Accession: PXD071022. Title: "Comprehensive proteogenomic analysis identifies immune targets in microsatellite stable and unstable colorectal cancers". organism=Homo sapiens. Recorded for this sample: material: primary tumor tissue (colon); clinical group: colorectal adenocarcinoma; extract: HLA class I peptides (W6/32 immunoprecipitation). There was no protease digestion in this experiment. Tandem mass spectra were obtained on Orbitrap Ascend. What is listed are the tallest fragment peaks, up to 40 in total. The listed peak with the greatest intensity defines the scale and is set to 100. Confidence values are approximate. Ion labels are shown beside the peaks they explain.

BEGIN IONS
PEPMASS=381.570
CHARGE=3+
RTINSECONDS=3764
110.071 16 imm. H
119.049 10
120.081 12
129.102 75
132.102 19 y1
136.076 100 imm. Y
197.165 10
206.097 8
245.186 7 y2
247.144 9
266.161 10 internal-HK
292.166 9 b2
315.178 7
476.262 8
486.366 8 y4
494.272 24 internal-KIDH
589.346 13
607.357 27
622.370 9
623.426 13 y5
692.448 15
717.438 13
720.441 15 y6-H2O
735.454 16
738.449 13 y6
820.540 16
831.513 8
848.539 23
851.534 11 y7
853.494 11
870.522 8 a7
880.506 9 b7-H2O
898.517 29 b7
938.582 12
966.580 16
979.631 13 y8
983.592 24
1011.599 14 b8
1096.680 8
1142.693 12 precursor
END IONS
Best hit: YKIDHKLLL, probability 0.99
Mods: none | Formula: C55H91N13O13 | Calculated mass: 1141.6859 Da | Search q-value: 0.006 | Species: Homo sapiens | Neutral mass: 1141.688 Da | Stretches of unproven order: K6-L7